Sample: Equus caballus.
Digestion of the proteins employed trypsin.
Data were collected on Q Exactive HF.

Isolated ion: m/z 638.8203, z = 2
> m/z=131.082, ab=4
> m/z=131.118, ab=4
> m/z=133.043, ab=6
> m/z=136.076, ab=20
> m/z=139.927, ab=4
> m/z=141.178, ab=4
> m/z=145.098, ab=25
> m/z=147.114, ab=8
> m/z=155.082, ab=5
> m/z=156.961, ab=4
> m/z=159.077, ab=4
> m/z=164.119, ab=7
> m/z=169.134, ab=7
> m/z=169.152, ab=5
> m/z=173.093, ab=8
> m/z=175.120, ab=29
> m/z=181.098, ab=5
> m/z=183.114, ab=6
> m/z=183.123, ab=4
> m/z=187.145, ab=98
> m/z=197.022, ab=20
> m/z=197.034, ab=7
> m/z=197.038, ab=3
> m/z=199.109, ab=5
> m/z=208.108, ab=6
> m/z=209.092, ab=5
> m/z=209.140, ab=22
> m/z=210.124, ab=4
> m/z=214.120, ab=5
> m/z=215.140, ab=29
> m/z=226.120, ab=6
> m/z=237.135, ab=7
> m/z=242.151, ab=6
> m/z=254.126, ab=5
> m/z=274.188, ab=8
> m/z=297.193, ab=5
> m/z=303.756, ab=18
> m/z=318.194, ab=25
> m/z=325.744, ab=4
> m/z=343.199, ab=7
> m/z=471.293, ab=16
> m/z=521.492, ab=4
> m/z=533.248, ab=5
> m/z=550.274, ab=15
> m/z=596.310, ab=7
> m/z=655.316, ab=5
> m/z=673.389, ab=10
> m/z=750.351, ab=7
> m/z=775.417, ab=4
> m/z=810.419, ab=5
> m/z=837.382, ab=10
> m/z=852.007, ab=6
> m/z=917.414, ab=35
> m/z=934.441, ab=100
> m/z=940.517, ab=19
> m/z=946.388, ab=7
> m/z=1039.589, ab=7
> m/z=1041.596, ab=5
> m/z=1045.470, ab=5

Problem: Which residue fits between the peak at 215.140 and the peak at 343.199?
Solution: Between the peaks lies a gap of 128.059, matching glutamine (Q), for which the residue mass is 128.059.

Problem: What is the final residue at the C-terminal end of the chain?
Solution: Asparagine (N)

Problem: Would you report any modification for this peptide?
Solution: No reportable modification.

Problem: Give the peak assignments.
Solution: y4 = 550.27 | y6 +AE = 750.35 | y7 +S = 837.38 | y8 +P = 934.44 | b2 +TL = 215.14 | b3 +Q = 343.20 | y4-17 = 533.25 | y8-17 = 917.41 | y9-17 = 1045.47 | a2 = 187.15 | int. SA-28 = 131.08 | int. SA = 159.08 | int. QP = 226.12 | int. LQ = 242.15 | int. PSAENR = 655.32

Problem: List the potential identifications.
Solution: TLQPSAENRFN - 99%